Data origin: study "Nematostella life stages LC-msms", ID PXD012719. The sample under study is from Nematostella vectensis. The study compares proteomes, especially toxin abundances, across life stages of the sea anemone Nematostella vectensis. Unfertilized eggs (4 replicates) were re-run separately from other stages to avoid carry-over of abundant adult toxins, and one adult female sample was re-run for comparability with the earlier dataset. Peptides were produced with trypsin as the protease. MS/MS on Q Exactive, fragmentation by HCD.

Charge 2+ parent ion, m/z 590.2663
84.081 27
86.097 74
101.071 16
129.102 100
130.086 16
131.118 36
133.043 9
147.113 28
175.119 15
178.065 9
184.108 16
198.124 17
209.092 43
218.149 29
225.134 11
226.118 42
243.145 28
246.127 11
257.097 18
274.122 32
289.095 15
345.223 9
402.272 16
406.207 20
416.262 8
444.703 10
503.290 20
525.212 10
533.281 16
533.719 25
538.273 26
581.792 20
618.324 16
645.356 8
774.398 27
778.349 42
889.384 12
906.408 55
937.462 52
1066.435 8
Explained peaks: y1 = 175.12; y3 = 345.22; y4 = 416.26; y5 = 503.29; y6 = 618.32; y7 = 778.35; y8 = 906.41; y9 = 1066.44; y9^2 = 533.72; b2 = 274.12; y5-H2O^2 = 243.15; y8-NH3 = 889.38; y8-H2O^2 = 444.70; y9-NH3^2 = 525.21; a2 = 246.13; immonium L/I = 86.10; immonium Q = 101.07; immonium C(cam) = 133.04
Potential peptides:
1. IC[Carbamidomethyl]QC[Carbamidomethyl]DSAAVR 99%
Mods: carbamidomethylation on C2 and carbamidomethylation on C4 | Elemental formula: C45H78N16O17S2 | Calculated mass: 1178.5172 Da | Bond coverage: 8 of 9 | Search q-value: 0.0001 | Protein's organism: Nematostella vectensis | Measured neutral mass: 1178.518 Da | Residues the ladder does not order: A8-V9